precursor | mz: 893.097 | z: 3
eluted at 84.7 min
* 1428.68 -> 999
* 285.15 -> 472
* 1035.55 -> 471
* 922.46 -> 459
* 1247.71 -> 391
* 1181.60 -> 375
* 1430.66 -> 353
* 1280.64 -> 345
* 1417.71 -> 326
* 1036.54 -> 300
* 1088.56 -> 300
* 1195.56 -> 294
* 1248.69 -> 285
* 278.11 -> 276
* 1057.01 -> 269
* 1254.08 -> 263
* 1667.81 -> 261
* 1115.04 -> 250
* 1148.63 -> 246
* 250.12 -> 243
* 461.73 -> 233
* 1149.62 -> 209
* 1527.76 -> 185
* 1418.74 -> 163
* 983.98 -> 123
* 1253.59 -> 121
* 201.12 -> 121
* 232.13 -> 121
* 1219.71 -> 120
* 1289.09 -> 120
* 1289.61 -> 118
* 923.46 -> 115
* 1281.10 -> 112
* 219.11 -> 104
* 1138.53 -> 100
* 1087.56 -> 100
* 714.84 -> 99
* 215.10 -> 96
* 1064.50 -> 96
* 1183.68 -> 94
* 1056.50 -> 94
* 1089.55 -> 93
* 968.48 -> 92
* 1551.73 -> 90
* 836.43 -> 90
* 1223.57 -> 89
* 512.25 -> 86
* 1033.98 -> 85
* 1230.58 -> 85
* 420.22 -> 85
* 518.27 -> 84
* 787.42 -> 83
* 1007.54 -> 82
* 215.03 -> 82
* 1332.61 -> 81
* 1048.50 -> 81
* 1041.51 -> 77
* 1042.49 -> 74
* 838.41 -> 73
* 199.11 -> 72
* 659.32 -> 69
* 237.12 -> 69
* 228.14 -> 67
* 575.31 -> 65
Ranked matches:
* VAN[Deamidated]YFDWISYHVGRPFISQ[Deamidated]YNV: about even, 55%
* VANYFDWISYHVGRPFISQ[Deamidated]YNV with an M+1 precursor: less likely, 15%
Precursor neutral mass: 2676.269 Da
Ion assignments (top candidate):
y(2)-NH3 215.10
y(2) 232.13
y(8) 968.48
y(16)++ 983.98
y(17)++ 1041.51
y(18)++ 1115.04
y(10) 1181.60
b(20)++ 1223.57
y(20)++ 1254.08
y(11) 1280.64
y(21)-NH3++ 1281.10
y(21)++ 1289.61
y(12) 1417.71
y(14) 1667.81

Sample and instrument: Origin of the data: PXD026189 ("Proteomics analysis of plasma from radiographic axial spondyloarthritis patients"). Derived from Homo sapiens. Plasma proteomics of biologic-naive axial spondyloarthritis patients before and during treatment with the TNF inhibitor adalimumab, sampled at baseline, day 3-5, week 2 and week 14. Patients were classified as responders or non-responders by ASAS20 at week 14 to find markers of treatment effect and response. Sample conditions: material: depleted plasma; treatment: adalimumab; clinical group: axial spondyloarthritis, responder. The sample was digested using trypsin. The spectra were recorded on Q Exactive HF.